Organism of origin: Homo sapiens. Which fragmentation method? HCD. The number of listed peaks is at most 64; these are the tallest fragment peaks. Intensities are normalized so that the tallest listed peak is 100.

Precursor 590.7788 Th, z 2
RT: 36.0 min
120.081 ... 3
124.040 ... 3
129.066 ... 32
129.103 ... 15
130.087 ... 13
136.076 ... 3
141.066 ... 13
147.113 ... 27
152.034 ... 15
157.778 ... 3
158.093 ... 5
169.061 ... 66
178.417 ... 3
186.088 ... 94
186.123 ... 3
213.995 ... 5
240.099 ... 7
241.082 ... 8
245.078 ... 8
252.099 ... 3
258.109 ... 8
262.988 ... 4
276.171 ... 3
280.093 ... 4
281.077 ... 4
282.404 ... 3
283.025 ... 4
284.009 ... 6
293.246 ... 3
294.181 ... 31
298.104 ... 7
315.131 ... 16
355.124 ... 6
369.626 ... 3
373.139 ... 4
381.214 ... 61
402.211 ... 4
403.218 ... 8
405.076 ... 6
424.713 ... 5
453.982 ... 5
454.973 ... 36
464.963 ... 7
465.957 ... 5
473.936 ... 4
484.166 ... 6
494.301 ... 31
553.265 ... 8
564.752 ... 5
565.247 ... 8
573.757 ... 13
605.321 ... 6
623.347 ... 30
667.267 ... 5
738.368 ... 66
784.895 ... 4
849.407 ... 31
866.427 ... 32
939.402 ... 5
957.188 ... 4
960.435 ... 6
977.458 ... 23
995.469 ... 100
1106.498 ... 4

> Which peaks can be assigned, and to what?
147.113: y1 +K, 294.181: y2 +F, 381.214: y3 +S, 494.301: y4 +L, 623.347: y5 +E, 738.368: y6 +D, 866.427: y7 +Q, 995.469: y8 +E, 186.088: b2 +GQ, 315.131: b3 +E, 129.103: y1-H2O, 130.087: y1-NH3, 276.171: y2-H2O, 849.407: y7-NH3, 424.713: y7-H2O++, 977.458: y8-H2O, 1106.498: y9-NH3, 553.265: y9-H2O++, 169.061: b2-NH3, 298.104: b3-NH3, 158.093: a2, 240.099: int. QE-H2O, 245.078: int. DE, 258.109: int. QE, 355.124: int. EQD-H2O, 373.139: int. EQD, 120.081: imm(F)

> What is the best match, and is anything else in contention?
1) GQEQDELSFK (99%)

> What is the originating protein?
Protein kinase C and casein kinase substrate in neurons protein 1 (PACSIN1, Q9BY11), residues 398 to 407.

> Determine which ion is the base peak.
The ion y8 accounts for m/z 995.469: the last 8 residues (EQDELSFK), charge 1+.